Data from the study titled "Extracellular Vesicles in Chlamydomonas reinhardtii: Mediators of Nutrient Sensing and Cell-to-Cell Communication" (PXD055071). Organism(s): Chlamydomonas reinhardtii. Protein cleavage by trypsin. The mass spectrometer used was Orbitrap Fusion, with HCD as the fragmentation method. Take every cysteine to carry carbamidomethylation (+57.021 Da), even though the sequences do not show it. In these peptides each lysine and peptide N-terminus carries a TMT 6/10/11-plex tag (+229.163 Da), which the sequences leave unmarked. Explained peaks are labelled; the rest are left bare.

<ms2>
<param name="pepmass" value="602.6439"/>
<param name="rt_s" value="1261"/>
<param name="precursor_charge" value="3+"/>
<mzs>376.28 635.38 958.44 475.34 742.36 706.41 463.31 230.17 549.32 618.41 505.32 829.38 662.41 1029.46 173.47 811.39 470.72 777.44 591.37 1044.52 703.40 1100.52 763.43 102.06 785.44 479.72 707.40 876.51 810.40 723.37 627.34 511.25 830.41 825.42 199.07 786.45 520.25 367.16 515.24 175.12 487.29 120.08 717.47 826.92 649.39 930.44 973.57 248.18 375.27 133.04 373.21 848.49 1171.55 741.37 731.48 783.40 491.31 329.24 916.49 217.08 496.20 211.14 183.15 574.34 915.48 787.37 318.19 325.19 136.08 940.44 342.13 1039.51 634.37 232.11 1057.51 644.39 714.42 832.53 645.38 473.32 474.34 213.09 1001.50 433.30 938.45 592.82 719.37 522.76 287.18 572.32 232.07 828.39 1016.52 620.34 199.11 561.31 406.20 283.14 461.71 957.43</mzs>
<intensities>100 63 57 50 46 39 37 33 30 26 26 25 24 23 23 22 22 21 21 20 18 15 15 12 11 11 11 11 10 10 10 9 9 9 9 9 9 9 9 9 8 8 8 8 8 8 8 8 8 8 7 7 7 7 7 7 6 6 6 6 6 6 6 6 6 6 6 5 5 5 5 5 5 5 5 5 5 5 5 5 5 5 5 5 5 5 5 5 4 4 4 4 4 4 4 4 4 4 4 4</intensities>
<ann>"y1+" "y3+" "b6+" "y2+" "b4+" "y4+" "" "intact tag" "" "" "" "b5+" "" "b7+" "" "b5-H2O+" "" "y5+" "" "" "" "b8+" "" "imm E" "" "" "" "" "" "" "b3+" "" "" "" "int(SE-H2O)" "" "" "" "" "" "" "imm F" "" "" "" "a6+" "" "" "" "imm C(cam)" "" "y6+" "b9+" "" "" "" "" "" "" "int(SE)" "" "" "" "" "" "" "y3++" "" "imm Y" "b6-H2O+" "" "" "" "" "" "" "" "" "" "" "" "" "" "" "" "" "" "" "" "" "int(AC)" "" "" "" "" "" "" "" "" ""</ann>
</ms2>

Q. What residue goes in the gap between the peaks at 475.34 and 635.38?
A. The match is cysteine (C) with carbamidomethylation: gap 160.04, residue mass 160.03.

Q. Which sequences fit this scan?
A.
  FSYDSEAAACVK (firm, 99%)

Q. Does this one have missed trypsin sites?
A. The peptide contains none.

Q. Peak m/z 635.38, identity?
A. The peak at m/z 635.38 is assigned to y3+, which represents the last 3 residues (CVK), charge 1+.

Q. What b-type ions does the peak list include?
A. b3, b4, b5, b6, b7, b8 and b9.